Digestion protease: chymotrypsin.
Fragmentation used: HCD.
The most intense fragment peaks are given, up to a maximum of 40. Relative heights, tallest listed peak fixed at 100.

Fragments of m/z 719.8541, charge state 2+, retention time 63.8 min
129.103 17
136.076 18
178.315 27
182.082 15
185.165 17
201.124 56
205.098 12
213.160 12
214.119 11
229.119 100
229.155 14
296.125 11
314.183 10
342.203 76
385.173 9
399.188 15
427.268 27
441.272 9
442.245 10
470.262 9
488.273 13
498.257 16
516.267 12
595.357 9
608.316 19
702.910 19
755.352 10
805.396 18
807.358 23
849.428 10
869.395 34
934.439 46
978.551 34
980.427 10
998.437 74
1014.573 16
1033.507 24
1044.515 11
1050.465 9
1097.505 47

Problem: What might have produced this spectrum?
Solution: DLLVENM[+15.9949]GRVNY
Confidence: 99%

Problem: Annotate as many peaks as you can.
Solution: 182.082: y1 | 296.125: y2 | 608.316: y5 | 755.352: y6 | 869.395: y7 | 998.437: y8 | 1097.505: y9 | 229.119: b2 | 342.203: b3 | 441.272: b4 | 1044.515: b9 | 805.396: y7-CH4SO | 934.439: y8-CH4SO | 980.427: y8-H2O | 1033.507: y9-CH4SO | 201.124: a2 | 185.165: LV-CO internal | 213.160: LV internal | 214.119: VN internal | 136.076: imm Y